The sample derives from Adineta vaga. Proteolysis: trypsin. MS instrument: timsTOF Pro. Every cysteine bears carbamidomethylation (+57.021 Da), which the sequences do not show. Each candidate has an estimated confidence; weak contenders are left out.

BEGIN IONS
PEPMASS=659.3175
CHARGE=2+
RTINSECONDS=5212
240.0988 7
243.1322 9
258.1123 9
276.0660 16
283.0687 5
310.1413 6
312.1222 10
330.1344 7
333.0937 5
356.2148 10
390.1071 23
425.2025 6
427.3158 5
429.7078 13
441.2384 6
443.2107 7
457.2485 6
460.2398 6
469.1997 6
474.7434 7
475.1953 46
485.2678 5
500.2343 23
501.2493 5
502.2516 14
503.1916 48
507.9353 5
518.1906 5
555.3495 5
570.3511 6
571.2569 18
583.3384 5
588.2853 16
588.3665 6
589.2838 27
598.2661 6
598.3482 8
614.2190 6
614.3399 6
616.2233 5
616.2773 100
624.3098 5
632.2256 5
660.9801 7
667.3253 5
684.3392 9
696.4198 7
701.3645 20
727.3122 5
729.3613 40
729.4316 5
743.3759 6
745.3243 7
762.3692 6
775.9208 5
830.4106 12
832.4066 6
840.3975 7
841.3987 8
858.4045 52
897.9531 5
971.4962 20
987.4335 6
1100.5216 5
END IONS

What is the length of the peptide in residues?
Its length is 12 residues.

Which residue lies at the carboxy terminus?
Alanine [A].

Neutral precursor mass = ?
That works out to 1316.620 Da: (m/z − 1.00728) × 2.

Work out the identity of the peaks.
m/z 460.2398: y4
m/z 589.2838: y5 +E
m/z 276.0660: b2 +DC
m/z 390.1071: b4 +GG
m/z 503.1916: b5 +I
m/z 616.2773: b6 +L
m/z 729.3613: b7 +I
m/z 858.4045: b8 +E
m/z 971.4962: b9 +L
m/z 1100.5216: b10 +E
m/z 330.1344: y3-NH3
m/z 443.2107: y4-NH3
m/z 598.2661: b6-H2O
m/z 840.3975: b8-H2O
m/z 475.1953: a5
m/z 588.2853: a6
m/z 701.3645: a7
m/z 830.4106: a8
m/z 243.1322: internal IE
m/z 500.2343: internal ELEQ
m/z 841.3987: b8-H2O iso1

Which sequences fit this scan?
DCGGILIELEQA 90%

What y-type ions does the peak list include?
y4 and y5.